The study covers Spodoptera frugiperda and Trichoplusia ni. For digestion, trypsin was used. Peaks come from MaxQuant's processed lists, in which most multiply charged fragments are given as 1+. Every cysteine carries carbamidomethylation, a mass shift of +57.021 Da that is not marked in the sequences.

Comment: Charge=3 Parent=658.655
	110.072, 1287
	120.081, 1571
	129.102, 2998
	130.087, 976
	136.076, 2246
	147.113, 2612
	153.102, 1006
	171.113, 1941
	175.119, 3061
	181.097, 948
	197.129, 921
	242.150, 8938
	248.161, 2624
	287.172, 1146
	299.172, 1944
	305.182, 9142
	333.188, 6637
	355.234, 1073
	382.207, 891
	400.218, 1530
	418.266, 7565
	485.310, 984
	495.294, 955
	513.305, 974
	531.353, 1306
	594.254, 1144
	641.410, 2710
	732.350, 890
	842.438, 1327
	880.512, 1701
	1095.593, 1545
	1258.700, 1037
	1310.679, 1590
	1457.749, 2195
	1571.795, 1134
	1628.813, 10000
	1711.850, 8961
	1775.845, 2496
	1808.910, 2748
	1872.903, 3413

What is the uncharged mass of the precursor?
1972.943 Da. Working: subtract the proton mass 1.00728 from the m/z, then multiply by 3.

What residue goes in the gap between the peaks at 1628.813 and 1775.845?
The peaks are 147.032 apart, matching methionine (M) with oxidation with residue mass 147.035.

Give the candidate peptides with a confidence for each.
TPM[Oxidation]GNFNTPRPEELQAR, probability 98%

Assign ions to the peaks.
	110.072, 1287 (n/a)
	120.081, 1571 (immonium F)
	129.102, 2998 (n/a)
	130.087, 976 (n/a)
	136.076, 2246 (n/a)
	147.113, 2612 (n/a)
	153.102, 1006 (n/a)
	171.113, 1941 (a2)
	175.119, 3061 (y1)
	181.097, 948 (b2-18)
	197.129, 921 (n/a)
	242.150, 8938 (n/a)
	248.161, 2624 (n/a)
	287.172, 1146 (n/a)
	299.172, 1944 (n/a)
	305.182, 9142 (n/a)
	333.188, 6637 (n/a)
	355.234, 1073 (n/a)
	382.207, 891 (n/a)
	400.218, 1530 (n/a)
	418.266, 7565 (n/a)
	485.310, 984 (n/a)
	495.294, 955 (n/a)
	513.305, 974 (n/a)
	531.353, 1306 (n/a)
	594.254, 1144 (n/a)
	641.410, 2710 (n/a)
	732.350, 890 (n/a)
	842.438, 1327 (y7)
	880.512, 1701 (n/a)
	1095.593, 1545 (y9)
	1258.700, 1037 (n/a)
	1310.679, 1590 (y11)
	1457.749, 2195 (y12)
	1571.795, 1134 (y13)
	1628.813, 10000 (y14)
	1711.850, 8961 (y15-64)
	1775.845, 2496 (y15)
	1808.910, 2748 (y16-64)
	1872.903, 3413 (y16)